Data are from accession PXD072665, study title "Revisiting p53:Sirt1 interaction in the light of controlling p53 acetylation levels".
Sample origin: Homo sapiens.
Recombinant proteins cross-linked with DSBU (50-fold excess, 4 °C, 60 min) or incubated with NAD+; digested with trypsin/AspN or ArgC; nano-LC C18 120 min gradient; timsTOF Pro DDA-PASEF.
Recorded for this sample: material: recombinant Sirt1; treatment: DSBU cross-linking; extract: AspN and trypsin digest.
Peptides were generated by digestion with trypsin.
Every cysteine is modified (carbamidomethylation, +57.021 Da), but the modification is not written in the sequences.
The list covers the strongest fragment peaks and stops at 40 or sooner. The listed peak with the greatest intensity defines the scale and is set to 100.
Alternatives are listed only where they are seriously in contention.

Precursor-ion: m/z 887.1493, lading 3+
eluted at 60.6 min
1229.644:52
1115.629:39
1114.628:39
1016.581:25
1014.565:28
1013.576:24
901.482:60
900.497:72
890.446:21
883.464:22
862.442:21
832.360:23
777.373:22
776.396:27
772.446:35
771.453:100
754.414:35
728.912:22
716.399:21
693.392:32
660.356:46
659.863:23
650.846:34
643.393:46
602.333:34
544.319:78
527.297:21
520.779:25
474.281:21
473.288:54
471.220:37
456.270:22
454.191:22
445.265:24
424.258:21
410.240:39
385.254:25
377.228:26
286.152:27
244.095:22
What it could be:
1. EGKLLRNYTQNIDTLEQVAGIQR 90%
Chemical formula: C114H191N35O38; Calculated monoisotopic mass: 2658.4089 Da; Precursor mass error: +6.4 ppm; Matched intensity: 52%; Bonds covered: 9 of 22; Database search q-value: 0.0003; Source protein: NAD-dependent protein deacetylase sirtuin-1 (SIRT1, Q96EB6); Observed mass: 2658.426 Da; Stretches of unproven order: E1-Q10, N11-I12, G20-R23
Peaks accounted for:
1229.644:52 (y11)
1115.629:39 (y10 isotope)
1114.628:39 (y10)
1016.581:25 (none)
1014.565:28 (none)
1013.576:24 (y9)
901.482:60 (none)
900.497:72 (y8)
890.446:21 (none)
883.464:22 (y8-NH3)
862.442:21 (none)
832.360:23 (none)
777.373:22 (none)
776.396:27 (none)
772.446:35 (none)
771.453:100 (y7)
754.414:35 (none)
728.912:22 (none)
716.399:21 (none)
693.392:32 (none)
660.356:46 (none)
659.863:23 (none)
650.846:34 (b11-NH3²⁺)
643.393:46 (y6)
602.333:34 (b10²⁺)
544.319:78 (y5)
527.297:21 (y5-NH3)
520.779:25 (none)
474.281:21 (none)
473.288:54 (y4)
471.220:37 (internal-QNID)
456.270:22 (none)
454.191:22 (none)
445.265:24 (none)
424.258:21 (none)
410.240:39 (b4-H2O)
385.254:25 (none)
377.228:26 (none)
286.152:27 (y2-NH3)
244.095:22 (none)